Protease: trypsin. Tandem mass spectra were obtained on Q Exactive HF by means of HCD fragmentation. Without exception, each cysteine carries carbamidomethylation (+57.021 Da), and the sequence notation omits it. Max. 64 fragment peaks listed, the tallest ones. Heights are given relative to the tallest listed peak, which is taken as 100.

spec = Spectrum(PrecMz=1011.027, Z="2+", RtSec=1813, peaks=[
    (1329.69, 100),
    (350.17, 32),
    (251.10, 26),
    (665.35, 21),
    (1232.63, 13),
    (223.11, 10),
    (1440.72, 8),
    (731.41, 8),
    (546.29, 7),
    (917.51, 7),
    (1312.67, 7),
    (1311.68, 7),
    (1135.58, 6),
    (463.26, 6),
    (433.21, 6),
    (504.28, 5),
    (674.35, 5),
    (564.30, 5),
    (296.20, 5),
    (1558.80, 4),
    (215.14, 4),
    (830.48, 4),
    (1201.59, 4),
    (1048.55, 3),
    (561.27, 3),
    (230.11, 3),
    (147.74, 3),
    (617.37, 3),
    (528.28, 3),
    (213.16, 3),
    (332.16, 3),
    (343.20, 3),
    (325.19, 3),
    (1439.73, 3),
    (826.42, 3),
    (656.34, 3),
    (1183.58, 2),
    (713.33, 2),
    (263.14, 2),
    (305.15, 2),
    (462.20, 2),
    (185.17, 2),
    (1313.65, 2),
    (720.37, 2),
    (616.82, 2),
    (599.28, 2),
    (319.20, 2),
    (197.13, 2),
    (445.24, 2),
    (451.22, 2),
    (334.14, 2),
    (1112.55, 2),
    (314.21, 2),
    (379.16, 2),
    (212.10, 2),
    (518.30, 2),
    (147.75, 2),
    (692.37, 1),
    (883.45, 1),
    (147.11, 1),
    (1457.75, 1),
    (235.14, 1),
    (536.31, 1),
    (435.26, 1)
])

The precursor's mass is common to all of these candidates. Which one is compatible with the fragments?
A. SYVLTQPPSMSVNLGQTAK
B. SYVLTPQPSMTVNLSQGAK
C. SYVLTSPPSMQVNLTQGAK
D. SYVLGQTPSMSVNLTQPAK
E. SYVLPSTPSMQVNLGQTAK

Option A.

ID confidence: secure
Fragment assignments: 147.11 is y1 | 319.20 is y3 | 504.28 is y5 | 617.37 is y6 | 731.41 is y7 | 830.48 is y8 | 917.51 is y9 | 1048.55 is y10 | 1135.58 is y11 | 1232.63 is y12 | 616.82 is y12^2+ | 1329.69 is y13 | 665.35 is y13^2+ | 1457.75 is y14 | 1558.80 is y15 | 251.10 is b2 | 350.17 is b3 | 463.26 is b4 | 564.30 is b5 | 692.37 is b6 | 1311.68 is y13-H2O | 1312.67 is y13-NH3 | 656.34 is y13-H2O^2+ | 1439.73 is y14-H2O | 1440.72 is y14-NH3 | 720.37 is y14-H2O^2+ | 332.16 is b3-H2O | 445.24 is b4-H2O | 546.29 is b5-H2O | 674.35 is b6-H2O | 223.11 is a2 | 435.26 is a4 | 536.31 is a5 | 185.17 is internal-VL-CO | 197.13 is internal-LT-H2O | 212.10 is internal-TQ-H2O | 213.16 is internal-VL | 215.14 is internal-LT | 230.11 is internal-TQ | 235.14 is internal-YV-CO | 263.14 is internal-YV | 296.20 is internal-VLT-H2O | 314.21 is internal-VLT | 325.19 is internal-LTQ-H2O | 343.20 is internal-LTQ